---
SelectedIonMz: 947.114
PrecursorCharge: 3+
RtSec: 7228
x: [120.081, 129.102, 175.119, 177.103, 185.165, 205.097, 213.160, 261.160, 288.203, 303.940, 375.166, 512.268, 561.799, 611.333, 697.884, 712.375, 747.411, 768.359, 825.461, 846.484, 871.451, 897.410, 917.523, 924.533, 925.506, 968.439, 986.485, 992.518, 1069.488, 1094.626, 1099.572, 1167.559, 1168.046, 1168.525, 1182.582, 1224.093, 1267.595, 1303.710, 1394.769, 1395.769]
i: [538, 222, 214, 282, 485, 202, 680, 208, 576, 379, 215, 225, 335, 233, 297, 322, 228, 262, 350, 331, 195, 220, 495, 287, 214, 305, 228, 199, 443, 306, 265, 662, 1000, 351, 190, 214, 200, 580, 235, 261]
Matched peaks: imm F = 120.081, y(1)-H2O = 129.102, a(2) = 177.103, b(2) = 205.097, b(4)-H2O = 375.166, y(6)-NH3 = 768.359, y(14)-NH3²⁺ = 871.451, y(19)²⁺ = 1167.559, y(20)²⁺ = 1224.093, y(21)²⁺ = 1267.595
Top hit: GFTSLGMEEERIETAQQFFSWFAK - 60% / something else - 40%
Measured neutral mass: 2838.320 Da
Apparently also in the isolation window: RSGVAYIVAPSGSTADKVVIEAC(+57.02)DELGIVLAHTDLR, charge 4, m/z 946.50; its peaks: y(1) = 175.119, y(2) = 288.203, y(6) = 712.375, b(7) = 747.411, y(7) = 825.461, b(8) = 846.484, b(9) = 917.523, y(10) = 1094.626

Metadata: The sample derives from Mus musculus. Sample details: genotype: wild type; health: healthy. Protein cleavage by trypsin. Fragmentation was carried out by HCD, with Q Exactive HF-X as the instrument.